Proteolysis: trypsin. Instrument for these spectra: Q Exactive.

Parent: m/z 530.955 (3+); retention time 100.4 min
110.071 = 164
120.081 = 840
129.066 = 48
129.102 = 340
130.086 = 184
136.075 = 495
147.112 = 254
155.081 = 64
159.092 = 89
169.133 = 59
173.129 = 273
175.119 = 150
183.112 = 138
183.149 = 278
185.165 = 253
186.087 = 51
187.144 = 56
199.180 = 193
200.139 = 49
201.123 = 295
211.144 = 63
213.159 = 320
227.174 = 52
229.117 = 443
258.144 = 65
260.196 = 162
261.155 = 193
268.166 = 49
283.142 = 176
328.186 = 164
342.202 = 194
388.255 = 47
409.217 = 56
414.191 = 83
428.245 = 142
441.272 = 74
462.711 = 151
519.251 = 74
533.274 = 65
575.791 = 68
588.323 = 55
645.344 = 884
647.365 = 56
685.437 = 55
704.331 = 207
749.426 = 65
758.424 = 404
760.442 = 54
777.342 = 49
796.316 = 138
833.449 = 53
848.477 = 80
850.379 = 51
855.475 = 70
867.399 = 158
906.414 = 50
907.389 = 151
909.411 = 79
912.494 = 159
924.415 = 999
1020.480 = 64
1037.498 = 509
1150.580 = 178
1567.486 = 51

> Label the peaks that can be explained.
y1 = 147.112 | y2 = 261.155 | y6 = 704.331 | y7 = 867.399 | y8 = 924.415 | y8^2+ = 462.711 | y9 = 1037.498 | y9^2+ = 519.251 | y10 = 1150.580 | y10^2+ = 575.791 | b2 = 229.117 | b3 = 342.202 | b4 = 441.272 | y1-H2O = 129.102 | y1-NH3 = 130.086 | y8-H2O = 906.414 | y8-NH3 = 907.389 | y9-NH3 = 1020.480 | a2 = 201.123 | LV-CO internal = 185.165 | II-CO internal = 199.180 | LV internal = 213.159 | II internal = 227.174 | DLV internal = 328.186 | immonium Y = 136.075

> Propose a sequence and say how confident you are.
{"LDLVIIGYGDRDNK": 0.99}

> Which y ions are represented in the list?
y1, y2, y6, y7, y8, y9 and y10.